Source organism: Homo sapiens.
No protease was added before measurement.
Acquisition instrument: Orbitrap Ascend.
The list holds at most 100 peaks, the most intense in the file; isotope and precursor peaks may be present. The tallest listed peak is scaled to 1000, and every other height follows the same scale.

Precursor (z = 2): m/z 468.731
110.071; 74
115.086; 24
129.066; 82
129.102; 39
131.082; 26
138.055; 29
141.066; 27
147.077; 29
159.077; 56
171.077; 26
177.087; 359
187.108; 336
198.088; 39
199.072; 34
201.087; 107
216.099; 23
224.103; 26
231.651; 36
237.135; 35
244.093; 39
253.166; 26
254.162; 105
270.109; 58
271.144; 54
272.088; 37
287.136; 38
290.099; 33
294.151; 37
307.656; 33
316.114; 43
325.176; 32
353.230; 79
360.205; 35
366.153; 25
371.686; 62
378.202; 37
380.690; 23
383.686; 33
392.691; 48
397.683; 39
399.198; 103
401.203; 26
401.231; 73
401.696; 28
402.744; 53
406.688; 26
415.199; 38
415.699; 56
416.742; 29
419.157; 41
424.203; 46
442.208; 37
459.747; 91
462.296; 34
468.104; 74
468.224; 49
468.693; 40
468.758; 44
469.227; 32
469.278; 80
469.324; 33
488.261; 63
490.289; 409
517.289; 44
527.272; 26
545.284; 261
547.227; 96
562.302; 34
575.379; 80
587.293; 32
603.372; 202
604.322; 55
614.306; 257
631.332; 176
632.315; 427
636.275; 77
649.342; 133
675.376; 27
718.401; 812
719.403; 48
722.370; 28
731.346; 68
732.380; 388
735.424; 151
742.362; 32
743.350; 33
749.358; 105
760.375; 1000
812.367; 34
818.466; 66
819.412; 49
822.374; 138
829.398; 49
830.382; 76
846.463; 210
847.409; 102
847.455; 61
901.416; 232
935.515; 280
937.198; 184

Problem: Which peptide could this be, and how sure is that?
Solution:
#1 RPFSGSQSA (99%)

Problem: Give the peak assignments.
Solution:
760.375: b7+
632.315: b6+
732.380: a7+
177.087: y2+
545.284: b5+
614.306: b6-H2O+
254.162: b2+
847.409: b8+
830.382: b8-NH3+
401.231: b3+
488.261: b4+
371.686: b7-H2O++
159.077: y2-H2O+
604.322: a6+
819.412: a8+
829.398: b8-H2O+
424.203: b8++
517.289: a5+
287.136: y3-H2O+
415.199: b8-H2O++
237.135: b2-NH3+
307.656: b6-H2O++
743.350: b7-NH3+
742.362: b7-H2O+
527.272: b5-H2O+
380.690: b7++

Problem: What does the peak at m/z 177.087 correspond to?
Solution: m/z 177.087 is y2+: the last 2 residues (SA), charge 1+.

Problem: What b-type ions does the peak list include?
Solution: b2, b3, b4, b5, b6, b7 and b8.

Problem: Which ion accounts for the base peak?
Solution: The peak at m/z 760.375 is the ion b7+, which here means the first 7 residues (RPFSGSQ), charge 1+.

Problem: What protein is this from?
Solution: Vacuolar protein sorting-associated protein 8 homolog (VPS8, Q8N3P4), residues 1396 to 1404.